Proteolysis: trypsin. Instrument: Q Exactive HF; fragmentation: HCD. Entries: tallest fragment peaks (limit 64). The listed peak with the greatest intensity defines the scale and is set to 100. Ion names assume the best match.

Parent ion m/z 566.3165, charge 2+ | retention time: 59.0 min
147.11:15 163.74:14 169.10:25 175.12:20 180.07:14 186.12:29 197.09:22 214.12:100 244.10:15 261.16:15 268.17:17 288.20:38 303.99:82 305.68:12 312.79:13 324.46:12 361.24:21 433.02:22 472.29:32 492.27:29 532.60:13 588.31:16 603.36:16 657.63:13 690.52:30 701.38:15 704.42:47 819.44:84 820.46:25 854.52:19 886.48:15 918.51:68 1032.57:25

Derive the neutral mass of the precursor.
1130.618 Da, from (m/z − 1.00728) × 2.

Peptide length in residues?
Peptide length = 10 residues.

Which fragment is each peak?
147.11 is y1, 361.24 is y3, 603.36 is y5, 704.42 is y6, 819.44 is y7, 918.51 is y8, 214.12 is b2, 197.09 is b2-NH3, 186.12 is a2

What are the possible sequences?
VNVDTLETLK
How sure: firm, 99%

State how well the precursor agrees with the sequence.
Calculation gives m/z 566.3164, hence an error of +0.1 ppm.

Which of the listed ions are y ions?
y1, y3, y5, y6, y7 and y8.

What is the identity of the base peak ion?
The m/z 214.12 peak is b2, meaning the first 2 residues (VN), charge 1+.

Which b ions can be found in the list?
b2.